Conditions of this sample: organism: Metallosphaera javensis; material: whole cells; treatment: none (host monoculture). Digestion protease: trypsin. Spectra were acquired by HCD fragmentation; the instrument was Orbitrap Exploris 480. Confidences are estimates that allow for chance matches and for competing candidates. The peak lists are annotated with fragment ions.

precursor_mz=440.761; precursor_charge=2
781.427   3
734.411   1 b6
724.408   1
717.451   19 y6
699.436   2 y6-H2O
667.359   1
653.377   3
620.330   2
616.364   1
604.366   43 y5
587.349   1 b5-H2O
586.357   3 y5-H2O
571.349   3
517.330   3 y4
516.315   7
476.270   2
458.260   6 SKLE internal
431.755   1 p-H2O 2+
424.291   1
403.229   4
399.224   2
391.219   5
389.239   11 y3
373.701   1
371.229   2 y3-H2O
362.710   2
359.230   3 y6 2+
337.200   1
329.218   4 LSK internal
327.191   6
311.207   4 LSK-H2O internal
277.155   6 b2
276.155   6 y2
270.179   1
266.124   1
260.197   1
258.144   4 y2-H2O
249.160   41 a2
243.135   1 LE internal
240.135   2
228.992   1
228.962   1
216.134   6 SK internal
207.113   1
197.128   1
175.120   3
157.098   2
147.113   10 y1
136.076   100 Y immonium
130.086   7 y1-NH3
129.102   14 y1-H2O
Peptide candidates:
1) YLSKLEK, probability 99%
Theoretical neutral mass: 879.5066 Da
Cleavages seen: 6 of 6
Neutral mass: 879.507 Da
Residues the ladder does not order: none